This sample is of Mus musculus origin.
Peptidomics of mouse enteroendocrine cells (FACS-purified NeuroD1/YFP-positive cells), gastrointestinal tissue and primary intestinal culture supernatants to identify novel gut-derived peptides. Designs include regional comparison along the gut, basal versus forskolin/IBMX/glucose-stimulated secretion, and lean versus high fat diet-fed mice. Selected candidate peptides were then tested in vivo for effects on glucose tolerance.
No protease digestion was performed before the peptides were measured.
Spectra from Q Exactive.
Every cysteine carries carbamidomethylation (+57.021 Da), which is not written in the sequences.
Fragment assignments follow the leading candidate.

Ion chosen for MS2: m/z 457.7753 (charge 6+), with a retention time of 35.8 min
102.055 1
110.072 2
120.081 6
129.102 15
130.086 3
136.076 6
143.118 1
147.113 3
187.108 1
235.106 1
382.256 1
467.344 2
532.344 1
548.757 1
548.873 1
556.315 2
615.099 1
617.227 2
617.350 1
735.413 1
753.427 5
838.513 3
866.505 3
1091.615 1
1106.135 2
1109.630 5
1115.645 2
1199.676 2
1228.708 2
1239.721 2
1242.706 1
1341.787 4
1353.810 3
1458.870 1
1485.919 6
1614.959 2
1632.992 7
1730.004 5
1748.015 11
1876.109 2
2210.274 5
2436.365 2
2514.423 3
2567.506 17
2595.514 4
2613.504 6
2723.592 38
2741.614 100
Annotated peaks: y1 (147.113); y5 (532.344); y13 (1485.919); y14 (1632.992); y15 (1748.015); y16 (1876.109); b3 (382.256); b6 (753.427); b7 (866.505); b9 (1109.630); b18 (2210.274); b22 (2595.514); y1-H2O (129.102); y1-NH3 (130.086); y15-H2O (1730.004); b6-H2O (735.413); b9-H2O (1091.615); b21-H2O++ (1239.721); a7 (838.513); a22 (2567.506); precursor (2741.614); E immonium (102.055); F immonium (120.081)
Peptide: PRKIEEIKDFLLTARRKDAKSVK, high
PTMs: none; Error: +0.2 ppm; Share of listed intensity explained: 70%; Order not fixed by the main ion series: P1-K3, I4-E6, L11-D18, A19-V22